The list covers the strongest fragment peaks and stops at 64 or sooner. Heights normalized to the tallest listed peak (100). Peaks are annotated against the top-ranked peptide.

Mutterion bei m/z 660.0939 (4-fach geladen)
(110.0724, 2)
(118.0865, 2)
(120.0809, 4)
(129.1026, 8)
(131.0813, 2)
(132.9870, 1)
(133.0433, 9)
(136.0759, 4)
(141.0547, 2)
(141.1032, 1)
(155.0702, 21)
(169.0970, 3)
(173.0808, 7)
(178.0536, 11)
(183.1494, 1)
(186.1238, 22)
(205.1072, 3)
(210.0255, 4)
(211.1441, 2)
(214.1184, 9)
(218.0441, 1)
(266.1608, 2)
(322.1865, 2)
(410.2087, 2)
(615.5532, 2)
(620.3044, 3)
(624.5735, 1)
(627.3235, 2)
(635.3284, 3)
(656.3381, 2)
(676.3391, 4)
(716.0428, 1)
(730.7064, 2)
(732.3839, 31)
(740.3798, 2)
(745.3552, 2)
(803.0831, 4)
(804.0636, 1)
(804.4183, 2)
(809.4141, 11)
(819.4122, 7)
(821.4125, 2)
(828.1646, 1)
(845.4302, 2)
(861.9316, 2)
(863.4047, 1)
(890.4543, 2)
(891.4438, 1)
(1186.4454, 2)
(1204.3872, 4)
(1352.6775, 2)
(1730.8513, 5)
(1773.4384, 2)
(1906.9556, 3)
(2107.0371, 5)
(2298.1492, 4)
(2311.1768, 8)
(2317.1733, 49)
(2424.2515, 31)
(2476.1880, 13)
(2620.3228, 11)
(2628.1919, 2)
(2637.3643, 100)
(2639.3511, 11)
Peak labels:
immonium F	120.0809
immonium C(cam)	133.0433
immonium Y	136.0759
a2	186.1238
b2	214.1184
y7(2+)	410.2087
y5	635.3284
y12(2+)	676.3391
y6	732.3839
y13(2+)	740.3798
y7	819.4122
y15(2+)	861.9316
y8	890.4543
y17	1906.9556
y21	2424.2515
parent	2637.3643
Match: NVNFQKAINEKLGQYASPTAKRC(+57.02) 0.90
Mods: carbamidomethylation on C23 | Molecular formula: C114H185N35O35S | Monoisotopic mass: 2636.3493 Da | Bonds covered: 9 of 22 | Observed mass: 2636.346 Da | Residues the ladder does not order: N1-V2, N3-K6, A7-I8, N9-E10, L12-Y15, T19-C23

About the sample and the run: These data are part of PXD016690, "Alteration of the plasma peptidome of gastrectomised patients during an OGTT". Species sampled: Homo sapiens. The study asks how gastric surgery changes the plasma gut hormone response to an oral glucose tolerance test. Plasma from gastrectomised and control individuals was profiled by peptidomics to monitor insulin and incretin peptides together. Experimental condition: material: blood plasma; extract: acetonitrile precipitation and HLB solid-phase extraction (peptides). These are peptides measured without any protease digest. The mass spectrometer used for acquisition was Q Exactive.